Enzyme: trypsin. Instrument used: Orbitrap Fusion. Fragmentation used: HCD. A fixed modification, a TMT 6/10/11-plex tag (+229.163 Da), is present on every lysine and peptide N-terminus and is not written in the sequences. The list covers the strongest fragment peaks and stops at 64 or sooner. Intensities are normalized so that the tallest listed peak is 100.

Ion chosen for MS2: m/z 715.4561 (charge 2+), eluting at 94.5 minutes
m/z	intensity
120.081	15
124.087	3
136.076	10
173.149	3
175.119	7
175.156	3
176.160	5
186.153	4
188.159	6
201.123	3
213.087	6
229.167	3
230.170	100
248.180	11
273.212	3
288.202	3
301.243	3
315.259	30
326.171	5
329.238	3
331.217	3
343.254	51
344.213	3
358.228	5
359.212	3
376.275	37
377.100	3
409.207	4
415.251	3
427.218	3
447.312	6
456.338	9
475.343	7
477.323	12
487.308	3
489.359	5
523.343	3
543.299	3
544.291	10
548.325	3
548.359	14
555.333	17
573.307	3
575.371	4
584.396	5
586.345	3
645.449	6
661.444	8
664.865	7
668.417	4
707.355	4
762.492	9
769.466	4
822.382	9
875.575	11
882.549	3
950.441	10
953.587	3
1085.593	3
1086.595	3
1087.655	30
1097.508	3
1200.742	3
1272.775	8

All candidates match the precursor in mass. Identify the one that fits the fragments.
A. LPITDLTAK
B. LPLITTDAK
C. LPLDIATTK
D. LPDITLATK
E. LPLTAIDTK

Best fit: D
Matched b and y ions stand at 8 for A, 4 for B, 7 for C, 13 for D and 5 for E.

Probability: 99%
Peak identities:
213.087: internal PD
230.170: whole tag
315.259: a1
326.171: internal PDI
343.254: b1
376.275: y1
427.218: internal PDIT
477.323: y2
548.359: y3
555.333: b3
661.444: y4
668.417: b4
762.492: y5
769.466: b5
875.575: y6
882.549: b6
953.587: b7
1087.655: y8